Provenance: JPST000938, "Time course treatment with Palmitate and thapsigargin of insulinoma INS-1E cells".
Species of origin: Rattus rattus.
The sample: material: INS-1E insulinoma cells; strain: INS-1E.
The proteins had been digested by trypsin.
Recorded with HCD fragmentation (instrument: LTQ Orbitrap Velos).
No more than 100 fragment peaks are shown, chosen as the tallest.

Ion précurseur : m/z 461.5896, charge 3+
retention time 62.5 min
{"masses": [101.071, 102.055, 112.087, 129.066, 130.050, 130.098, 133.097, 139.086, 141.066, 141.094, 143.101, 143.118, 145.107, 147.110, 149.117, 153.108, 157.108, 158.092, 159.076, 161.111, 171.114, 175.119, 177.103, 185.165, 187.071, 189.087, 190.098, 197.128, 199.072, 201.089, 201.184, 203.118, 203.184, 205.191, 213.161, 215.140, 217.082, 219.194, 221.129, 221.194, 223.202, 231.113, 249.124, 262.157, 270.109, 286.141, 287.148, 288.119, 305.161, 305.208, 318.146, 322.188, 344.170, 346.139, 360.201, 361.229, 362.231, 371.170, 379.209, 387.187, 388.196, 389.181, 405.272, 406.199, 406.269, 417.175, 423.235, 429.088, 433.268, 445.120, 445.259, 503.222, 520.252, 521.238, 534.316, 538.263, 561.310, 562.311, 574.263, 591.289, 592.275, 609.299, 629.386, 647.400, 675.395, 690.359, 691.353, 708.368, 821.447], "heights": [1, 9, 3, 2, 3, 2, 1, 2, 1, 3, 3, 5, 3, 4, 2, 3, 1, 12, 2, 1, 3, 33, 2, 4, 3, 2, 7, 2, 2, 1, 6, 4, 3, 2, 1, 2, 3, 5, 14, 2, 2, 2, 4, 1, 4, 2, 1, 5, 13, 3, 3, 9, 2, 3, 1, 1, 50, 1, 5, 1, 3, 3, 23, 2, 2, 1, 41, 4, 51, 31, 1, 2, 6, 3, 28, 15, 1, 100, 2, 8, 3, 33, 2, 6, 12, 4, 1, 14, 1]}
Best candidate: (itraq8)-GAEIVADTFR
Est. probability: 99%
Modifications: an iTRAQ 8-plex tag on the N-terminus
Explained intensity: 79%
Backbone bonds with an ion: 9 of 9
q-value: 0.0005
Protein match: Putative hydrolase DDAH2 (Ddah2, Q6MG60)
Residues: 148-157
Residues whose order the peaks leave open: none
Ions assigned:
immonium E: 102.055
immonium R-NH3: 112.087
internal VA-CO: 143.118
y1-H2O: 157.108
y1-NH3: 158.092
internal AD-CO: 159.076
internal VA: 171.114
y1: 175.119
internal IV-CO: 185.165
internal AD: 187.071
internal DT-CO: 189.087
internal DT-H2O: 199.072
internal AE: 201.089
y3-H2O²⁺: 203.118
internal IV: 213.161
internal DT: 217.082
internal TF-CO: 221.129
internal TF-H2O: 231.113
internal TF: 249.124
internal ADT-H2O: 270.109
internal VAD: 286.141
internal ADT: 288.119
intact tag: 305.208
y2: 322.188
b1: 362.231
internal VADT: 387.187
a2: 405.272
a2 isotope: 406.269
y3: 423.235
b2: 433.268
y4-H2O: 520.252
y4-NH3: 521.238
a3: 534.316
y4: 538.263
b3: 562.311
y5-H2O: 591.289
y5-NH3: 592.275
y5: 609.299
a4: 647.400
b4: 675.395
y6-H2O: 690.359
y6-NH3: 691.353
y6: 708.368
y7: 821.447